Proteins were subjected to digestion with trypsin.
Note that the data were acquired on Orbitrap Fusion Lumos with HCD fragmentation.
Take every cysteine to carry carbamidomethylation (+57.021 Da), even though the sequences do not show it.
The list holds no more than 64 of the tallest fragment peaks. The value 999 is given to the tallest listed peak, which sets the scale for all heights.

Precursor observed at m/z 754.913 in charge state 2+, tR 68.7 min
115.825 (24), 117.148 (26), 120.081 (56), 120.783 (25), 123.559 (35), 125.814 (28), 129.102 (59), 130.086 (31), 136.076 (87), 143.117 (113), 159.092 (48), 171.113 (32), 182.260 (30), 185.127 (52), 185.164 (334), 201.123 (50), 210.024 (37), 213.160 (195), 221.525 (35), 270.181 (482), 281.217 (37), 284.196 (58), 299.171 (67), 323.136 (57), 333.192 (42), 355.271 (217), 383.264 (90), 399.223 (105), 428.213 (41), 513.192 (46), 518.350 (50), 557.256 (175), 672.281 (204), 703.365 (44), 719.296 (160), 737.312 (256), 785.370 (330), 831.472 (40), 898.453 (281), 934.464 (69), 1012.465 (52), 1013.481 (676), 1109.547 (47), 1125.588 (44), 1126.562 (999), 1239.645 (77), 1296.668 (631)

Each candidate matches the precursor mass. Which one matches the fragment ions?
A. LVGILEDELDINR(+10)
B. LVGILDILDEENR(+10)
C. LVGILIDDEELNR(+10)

Choose B, LVGILDILDEENR(+10). Tally of matched b and y ions: 9 for A, 14 for B and 10 for C.

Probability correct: 99%
Peak assignments: 185.127 y1, 299.171 y2, 428.213 y3, 557.256 y4, 672.281 y5, 785.370 y6, 898.453 y7, 1013.481 y8, 1126.562 y9, 1239.645 y10, 1296.668 y11, 213.160 b2, 270.181 b3, 383.264 b4, 185.164 a2, 355.271 a4, 143.117 int GI-CO, 171.113 int GI, 284.196 int GIL, 399.223 int GILD